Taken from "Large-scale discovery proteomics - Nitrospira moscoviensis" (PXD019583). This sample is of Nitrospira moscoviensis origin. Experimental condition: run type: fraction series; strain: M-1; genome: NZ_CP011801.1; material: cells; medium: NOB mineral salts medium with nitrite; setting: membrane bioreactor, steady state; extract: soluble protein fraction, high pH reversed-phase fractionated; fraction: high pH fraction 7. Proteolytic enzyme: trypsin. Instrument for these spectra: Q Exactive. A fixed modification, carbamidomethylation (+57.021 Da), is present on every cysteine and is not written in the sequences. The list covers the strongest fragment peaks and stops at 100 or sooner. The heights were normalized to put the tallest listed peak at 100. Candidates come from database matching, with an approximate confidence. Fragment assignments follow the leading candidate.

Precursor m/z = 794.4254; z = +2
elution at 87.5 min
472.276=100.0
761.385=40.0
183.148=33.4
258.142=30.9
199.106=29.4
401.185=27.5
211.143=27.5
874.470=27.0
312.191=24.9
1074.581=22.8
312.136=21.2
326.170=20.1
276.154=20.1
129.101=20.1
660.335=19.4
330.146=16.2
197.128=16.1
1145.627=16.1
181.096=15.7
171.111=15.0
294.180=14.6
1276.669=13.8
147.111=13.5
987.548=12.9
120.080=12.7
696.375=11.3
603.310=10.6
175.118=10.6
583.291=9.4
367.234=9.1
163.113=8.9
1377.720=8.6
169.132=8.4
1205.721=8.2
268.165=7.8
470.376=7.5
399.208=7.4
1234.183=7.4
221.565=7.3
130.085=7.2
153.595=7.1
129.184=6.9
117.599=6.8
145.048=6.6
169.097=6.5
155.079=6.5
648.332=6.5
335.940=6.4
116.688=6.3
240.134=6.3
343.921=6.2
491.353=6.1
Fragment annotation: 147.111 y1, 276.154 y2, 472.276 y4, 603.310 y5, 660.335 y6, 761.385 y7, 874.470 y8, 987.548 y9, 1074.581 y10, 1145.627 y11, 1276.669 y12, 1377.720 y13, 211.143 b2, 312.191 b3, 129.101 y1-H2O, 130.085 y1-NH3, 258.142 y2-H2O, 294.180 b3-H2O, 583.291 b6-H2O, 696.375 b7-H2O, 183.148 a2, 169.132 internal PV-CO, 171.111 internal PT-CO, 181.096 internal PT-H2O, 197.128 internal PV, 199.106 internal PT, 312.136 internal PTM-H2O, 326.170 internal PVE, 330.146 internal PTM, 401.185 internal PTMA
Likeliest peptide: LPTMASLITGMPVEK, probability 0.99
Formula: C70H122N16O21S2 | Theoretical neutral mass: 1586.8412 Da | Error: -3.1 ppm | Cleavages seen: 12 of 14 | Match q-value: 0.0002 | Protein: Uncharacterized protein (NITMOv2_4502, A0A0K2GIW1) | Residues: 96-110 | Measured neutral mass: 1586.836 Da | Residues the ladder does not order: L1-P2, P12-V13